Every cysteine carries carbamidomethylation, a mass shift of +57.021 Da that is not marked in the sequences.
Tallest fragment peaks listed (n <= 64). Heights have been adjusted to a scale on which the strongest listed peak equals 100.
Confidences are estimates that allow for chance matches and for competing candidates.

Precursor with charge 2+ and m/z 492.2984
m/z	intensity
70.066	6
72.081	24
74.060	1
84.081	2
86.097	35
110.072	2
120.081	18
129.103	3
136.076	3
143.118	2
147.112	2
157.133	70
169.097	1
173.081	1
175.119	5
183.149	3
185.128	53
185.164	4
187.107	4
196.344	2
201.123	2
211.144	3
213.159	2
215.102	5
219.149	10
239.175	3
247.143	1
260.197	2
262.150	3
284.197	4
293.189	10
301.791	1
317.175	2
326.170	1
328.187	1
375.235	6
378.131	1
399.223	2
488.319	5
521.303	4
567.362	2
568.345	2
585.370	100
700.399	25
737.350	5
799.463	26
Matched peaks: y1 +R at 175.119, y2 +S at 262.150, y3 +L at 375.235, y4 +L at 488.319, y5 +P at 585.370, y5 2+ at 293.189, y6 +D at 700.399, y7 +V at 799.463, b2 +AL at 185.128, b3 +V at 284.197, b4 +D at 399.223, y5-H2O at 567.362, y5-NH3 at 568.345, a2 at 157.133, int(PL-CO) at 183.149, int(LV-CO) at 185.164, int(VD-CO) at 187.107, int(LS) at 201.123, int(PL) at 211.144, int(LV) at 213.159, int(VD) at 215.102, int(DPL) at 326.170, int(LVD) at 328.187, immonium P at 70.066, immonium V at 72.081, immonium L/I at 86.097
Interpretation: ALVDPLLSR
Match confidence: 99%
Mods: none | Elemental formula: C44H78N12O13 | Monoisotopic mass: 982.5811 Da | Mass error: +1.1 ppm | Matched intensity: 86% | Bonds covered: 7 of 8 | Protein: RNA helicase (SMACR_06726, A0A8S8ZT59) | Position in protein: 128-136 | Protein's organism: Sordaria macrospora | Cleavage: one end was not made by the enzyme

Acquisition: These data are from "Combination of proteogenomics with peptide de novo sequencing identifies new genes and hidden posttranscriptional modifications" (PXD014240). The specimen is from Sordaria macrospora. Conditions of this sample: strain: R19027 (wild type); genotype: wild type; genome: PRJNA391581; material: mycelium; time: 7 days; medium: BMM liquid medium; method: trypsin digestion, pH 8. The proteins were cleaved with trypsin.